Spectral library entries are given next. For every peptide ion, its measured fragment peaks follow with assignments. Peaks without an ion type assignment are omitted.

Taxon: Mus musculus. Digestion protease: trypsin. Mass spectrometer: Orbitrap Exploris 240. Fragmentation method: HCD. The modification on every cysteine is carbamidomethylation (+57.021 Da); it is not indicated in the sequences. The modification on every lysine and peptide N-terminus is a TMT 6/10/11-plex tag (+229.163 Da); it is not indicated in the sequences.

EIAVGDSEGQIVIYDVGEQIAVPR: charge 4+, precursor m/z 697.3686
```text
136.074[0.275] imm. Y;
157.095[0.087] int VG;
175.116[0.223] y1;
185.162[0.254] int IV-28;
186.084[0.253] int GQ;
187.068[0.139] int EG;
199.068[0.125] int SE-18;
213.156[0.164] int IV;
217.079[0.116] int SE;
230.166[0.147] tag ion;
255.141[0.272] y2-17;
272.120[0.172] int VGD;
272.167[0.589] y2;
279.093[0.137] int YD;
299.167[0.076] int GQI;
315.125[0.139] int EGQ;
359.207[0.142] b1;
371.234[0.247] y3;
392.175[0.115] int IYD;
398.233[0.068] int GQIV;
442.270[0.696] y4;
472.290[0.285] b2;
543.326[1.000] b3;
555.352[0.369] y5;
642.392[0.796] b4;
666.382[0.107] y6-17;
683.408[0.313] y6;
699.414[0.240] b5;
812.449[0.105] y7;
814.437[0.691] b6;
869.469[0.557] y8;
883.457[0.202] b7-18;
901.468[0.288] b7;
968.536[0.234] y9;
1030.507[0.197] b8;
1083.560[0.219] y10;
1087.528[0.163] b9;
1215.584[0.337] b10;
1246.621[0.244] y11;
1359.704[0.120] y12
```
Estimated confidence: confident

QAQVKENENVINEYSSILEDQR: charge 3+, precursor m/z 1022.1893
```text
136.074[0.040] imm. Y;
175.116[0.151] y1;
230.166[0.276] tag ion;
244.089[0.061] int EN;
285.162[0.049] y2-18;
286.146[0.103] y2-17;
303.173[1.000] y2;
330.228[0.072] a1;
358.223[0.171] b1;
418.198[0.078] y3;
429.260[0.089] b2;
507.321[0.086] b5(2+);
529.322[0.033] a3;
547.237[0.053] y4;
557.316[0.169] b3;
571.842[0.095] b6(2+);
628.388[0.035] a4;
628.863[0.105] b7(2+);
656.382[0.116] b4;
660.320[0.085] y5;
693.382[0.241] b8(2+);
741.889[0.087] b9-17(2+);
750.402[0.836] b9(2+);
773.403[0.033] y6;
791.425[0.051] b10-17(2+);
799.936[0.351] b10(2+);
856.475[0.171] b11(2+);
860.433[0.097] y7;
904.985[0.031] b12-17(2+);
913.499[0.148] b12(2+);
947.463[0.150] y8;
969.504[0.036] b13-17(2+);
978.017[0.121] b13(2+);
1016.511[0.084] precursor-17(3+);
1059.546[0.044] b14(2+);
1110.524[0.178] y9;
1137.569[0.054] b16-18(2+);
1221.558[0.032] y10-18;
1239.563[0.099] y10;
1336.586[0.041] y11-17;
1353.603[0.218] y11;
1466.687[0.145] y12;
1499.805[0.034] b9;
1565.756[0.043] y13
```
Estimated confidence: confident

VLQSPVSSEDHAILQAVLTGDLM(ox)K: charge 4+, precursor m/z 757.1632
```text
110.070[0.290] imm. H;
230.166[0.425] tag ion;
274.098[0.101] int TGD;
376.270[0.650] y1;
442.315[0.074] b2;
459.306[0.248] y2-64;
523.302[0.341] y2;
570.372[0.115] b3;
572.387[0.166] y3-64;
636.386[0.124] y3;
639.393[0.071] b4-18;
657.402[0.260] b4;
687.411[0.120] y4-64;
704.855[0.649] b11(2+);
731.364[0.060] b12-18(2+);
731.867[0.061] b12-17(2+);
740.372[1.000] b12(2+);
744.435[0.252] y5-64;
788.403[0.054] b13-17(2+);
796.914[0.866] b13(2+);
808.426[0.184] y5;
845.478[0.250] y6-64;
853.454[0.328] b14(2+);
853.522[0.093] b6;
909.472[0.149] y6;
917.484[0.314] b15(2+);
940.551[0.063] b7;
953.000[0.300] b16(2+);
958.560[0.069] y7-64;
1002.529[0.055] b17(2+);
1271.644[0.283] b10
```
Estimated confidence: confident

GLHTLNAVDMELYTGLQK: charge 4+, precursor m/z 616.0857
```text
110.070[0.038] imm. H;
136.074[0.531] imm. Y;
230.166[0.164] tag ion;
244.154[0.030] y2-17(2+);
247.071[0.035] int DM;
252.667[0.029] y2(2+);
261.086[0.031] int ME;
269.167[0.061] b3(2+);
310.685[0.055] b4-18(2+);
319.690[0.075] b4(2+);
367.226[0.028] b5-18(2+);
376.231[0.043] b5(2+);
376.270[0.323] y1;
400.269[0.043] b2;
424.247[0.035] b6-18(2+);
433.252[0.331] b6(2+);
468.769[0.514] b7(2+);
486.316[0.029] y2-18;
487.300[0.125] y2-17;
504.328[0.369] y2;
518.303[0.106] b8(2+);
537.326[0.105] b3;
566.810[0.064] b9-18(2+);
567.304[0.106] b9-17(2+);
575.815[1.000] b9(2+);
638.372[0.070] b4;
641.334[0.104] b10(2+);
674.428[0.255] y4;
696.849[0.030] b11-18(2+);
705.853[0.148] b11(2+);
751.453[0.095] b5;
775.474[0.127] y5;
865.495[0.050] b6;
936.531[0.060] b7;
938.534[0.030] y6;
1035.597[0.038] b8;
1150.620[0.057] b9
```
Estimated confidence: confident

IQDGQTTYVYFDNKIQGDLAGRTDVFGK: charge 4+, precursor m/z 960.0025
```text
120.079[0.219] imm. F;
136.074[0.400] imm. Y;
230.167[1.000] tag ion;
244.089[0.088] int QD;
315.254[0.132] a1;
343.249[0.227] b1;
376.269[0.279] y1;
433.291[0.143] y2;
471.305[0.173] b2;
580.356[0.221] y3;
586.331[0.463] b3;
643.350[0.138] b4;
646.871[0.553] y10(2+);
679.421[0.261] y4;
726.407[0.352] y16(3+);
732.888[0.081] y12(2+);
771.407[0.123] b5;
796.919[0.122] y13(2+);
853.461[0.080] y14(2+);
853.964[0.097] y14(2+) 13C;
868.128[0.085] y19(3+);
872.453[0.095] b6;
955.493[0.169] b7-18;
955.747[0.134] precursor-17(4+);
973.496[0.111] b7;
1066.543[0.081] b14(2+);
1067.039[0.138] b14(2+) 13C;
1089.112[0.116] y16(2+);
1136.559[0.144] b8;
1146.620[0.085] y17(2+);
1220.148[0.115] y18(2+);
1235.622[0.162] b9;
1273.135[0.134] b18(2+);
1292.733[0.116] y10;
1301.692[0.114] y19(2+)
```
Estimated confidence: confident